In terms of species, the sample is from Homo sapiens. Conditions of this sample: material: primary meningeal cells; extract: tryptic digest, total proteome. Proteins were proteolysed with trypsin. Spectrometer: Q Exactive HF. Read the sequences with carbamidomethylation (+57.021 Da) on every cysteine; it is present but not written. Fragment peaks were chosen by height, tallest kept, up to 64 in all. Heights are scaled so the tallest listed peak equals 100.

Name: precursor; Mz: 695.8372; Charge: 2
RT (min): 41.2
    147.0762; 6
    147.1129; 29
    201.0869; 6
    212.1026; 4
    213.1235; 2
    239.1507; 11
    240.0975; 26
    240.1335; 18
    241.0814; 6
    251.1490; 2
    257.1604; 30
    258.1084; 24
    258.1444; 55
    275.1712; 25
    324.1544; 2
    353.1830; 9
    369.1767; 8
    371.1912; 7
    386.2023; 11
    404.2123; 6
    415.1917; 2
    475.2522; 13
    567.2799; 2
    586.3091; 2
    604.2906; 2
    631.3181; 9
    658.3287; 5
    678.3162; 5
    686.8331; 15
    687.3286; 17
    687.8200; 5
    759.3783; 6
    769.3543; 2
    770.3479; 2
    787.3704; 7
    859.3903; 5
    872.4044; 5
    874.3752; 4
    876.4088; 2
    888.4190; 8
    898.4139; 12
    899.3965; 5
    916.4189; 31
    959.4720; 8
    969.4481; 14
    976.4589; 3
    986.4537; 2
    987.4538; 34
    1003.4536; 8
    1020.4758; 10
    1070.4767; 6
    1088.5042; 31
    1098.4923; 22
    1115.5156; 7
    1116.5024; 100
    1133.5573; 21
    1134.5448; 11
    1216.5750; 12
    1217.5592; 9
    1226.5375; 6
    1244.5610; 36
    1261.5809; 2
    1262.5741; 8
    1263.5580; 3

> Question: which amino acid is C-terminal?
Lysine, K.

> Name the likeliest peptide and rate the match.
EQLMREEAEQK (0.99)

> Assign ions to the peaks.
y1 147.1129
y2 275.1712
y3 404.2123
y4 475.2522
y5 604.2906
y8 1020.4758
y9 1133.5573
y9^2 567.2799
y10^2 631.3181
b2 258.1084
b3 371.1912
b5 658.3287
b6 787.3704
b7 916.4189
b8 987.4538
b9 1116.5024
b10 1244.5610
y2-H2O 257.1604
y2-NH3 258.1444
y3-H2O 386.2023
y7-NH3 872.4044
y8-NH3 1003.4536
b2-H2O 240.0975
b2-NH3 241.0814
b3-H2O 353.1830
b6-H2O 769.3543
b6-NH3 770.3479
b7-H2O 898.4139
b7-NH3 899.3965
b8-H2O 969.4481
b9-H2O 1098.4923
b10-H2O 1226.5375
a6 759.3783
a7 888.4190
a9 1088.5042
precursor-H2O^2 686.8331
precursor-NH3^2 687.3286
EA internal 201.0869
REE internal 415.1917

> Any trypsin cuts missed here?
Missed sites: 1, after R5.

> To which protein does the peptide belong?
Caprin-1 (CAPRIN1, Q14444), residues 134 to 144.

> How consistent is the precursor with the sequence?
Compared with the calculated m/z (695.8352), the error amounts to +2.9 ppm.